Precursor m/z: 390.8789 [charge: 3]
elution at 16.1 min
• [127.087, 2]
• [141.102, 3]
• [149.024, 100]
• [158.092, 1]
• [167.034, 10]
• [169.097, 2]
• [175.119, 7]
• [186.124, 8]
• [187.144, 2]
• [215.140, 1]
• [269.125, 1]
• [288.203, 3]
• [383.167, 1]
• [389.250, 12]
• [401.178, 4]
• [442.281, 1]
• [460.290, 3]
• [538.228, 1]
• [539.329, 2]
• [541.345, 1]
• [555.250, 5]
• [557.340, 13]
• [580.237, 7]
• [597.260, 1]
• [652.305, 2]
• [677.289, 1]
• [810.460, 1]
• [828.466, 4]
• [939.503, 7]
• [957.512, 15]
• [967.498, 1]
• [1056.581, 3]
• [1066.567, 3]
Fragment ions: y1 +R (175.119), y2 +L (288.203), y3 +T (389.250), y4 +A (460.290), y5 +P (557.340), y7 +RD (828.466), y8 +E (957.512), y9 +V (1056.581), y1-17 (158.092), y4-18 (442.281), y5-18 (539.329), y7-18 (810.460), y8-18 (939.503), b5-17 (597.260), a2 (186.124), int. ERD-18 (383.167), int. ERD (401.178)
Best match: NVERDPATLR (confident, 99%)
PTMs: none
Calculated monoisotopic mass: 1169.6153 Da
Error: -0.4 ppm
Bond coverage: 8 of 9
Protein's organism: Acanthamoeba castellanii
Residues whose order the peaks leave open: R4-D5

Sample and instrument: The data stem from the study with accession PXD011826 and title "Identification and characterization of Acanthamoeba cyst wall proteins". This one is from Acanthamoeba castellanii str. Neff. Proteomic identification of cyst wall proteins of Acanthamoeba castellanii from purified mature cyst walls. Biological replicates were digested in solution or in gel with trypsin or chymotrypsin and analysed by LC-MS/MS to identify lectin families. Experimental condition: strain: Neff; material: purified mature cyst walls. The protease here was trypsin.